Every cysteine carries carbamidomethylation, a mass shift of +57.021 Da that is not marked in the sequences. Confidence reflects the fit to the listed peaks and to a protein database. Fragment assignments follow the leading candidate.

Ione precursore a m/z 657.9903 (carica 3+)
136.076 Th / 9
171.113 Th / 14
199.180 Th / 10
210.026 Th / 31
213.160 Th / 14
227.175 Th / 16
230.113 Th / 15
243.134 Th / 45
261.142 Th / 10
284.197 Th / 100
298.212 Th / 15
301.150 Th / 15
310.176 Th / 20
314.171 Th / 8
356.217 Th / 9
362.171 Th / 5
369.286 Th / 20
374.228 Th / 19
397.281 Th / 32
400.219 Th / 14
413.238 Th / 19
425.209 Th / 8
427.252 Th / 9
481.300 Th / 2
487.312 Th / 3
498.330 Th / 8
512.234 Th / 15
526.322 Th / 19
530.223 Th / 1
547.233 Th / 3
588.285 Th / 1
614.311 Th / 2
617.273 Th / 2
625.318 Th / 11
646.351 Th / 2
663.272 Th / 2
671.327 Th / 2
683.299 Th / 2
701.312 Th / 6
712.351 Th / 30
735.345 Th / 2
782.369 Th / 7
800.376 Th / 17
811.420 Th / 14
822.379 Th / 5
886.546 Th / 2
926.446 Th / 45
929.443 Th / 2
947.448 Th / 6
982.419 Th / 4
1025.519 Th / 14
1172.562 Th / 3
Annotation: y(2) +YK = 310.176, y(4) +SD = 512.234, y(5) +L = 625.318, y(6) +S = 712.351, y(7) +V = 811.420, y(8) +D = 926.446, y(9) +V = 1025.519, b(2) +TQ = 230.113, b(3) +A = 301.150, b(4) +V = 400.219, b(6) +VD = 614.311, b(8) +GE = 800.376, b(9) +F = 947.448, b(8)-H2O = 782.369, b(9)-H2O = 929.443, internal-VVD = 314.171, internal-FVD = 362.171, Imm-Y = 136.076
Ranking:
- TQAVVDGEFVDVSLSDYK: almost certain
Modified residues: none | Theoretical neutral mass: 1970.9473 Da | Share of listed intensity explained: 36% | Backbone bonds with an ion: 12 of 17 | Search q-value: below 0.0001 | Taxon: Caenorhabditis elegans | Residues whose order the peaks leave open: T1-Q2, V5-D6, G7-E8, S15-D16, Y17-K18

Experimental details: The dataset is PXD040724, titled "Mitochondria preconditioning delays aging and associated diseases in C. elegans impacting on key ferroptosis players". The analysed material came from Caenorhabditis elegans. Conditions of this sample: material: whole worms; extract: tryptic digest of worm lysate. Peptides were generated by digestion with trypsin. Note that the instrument was Q Exactive.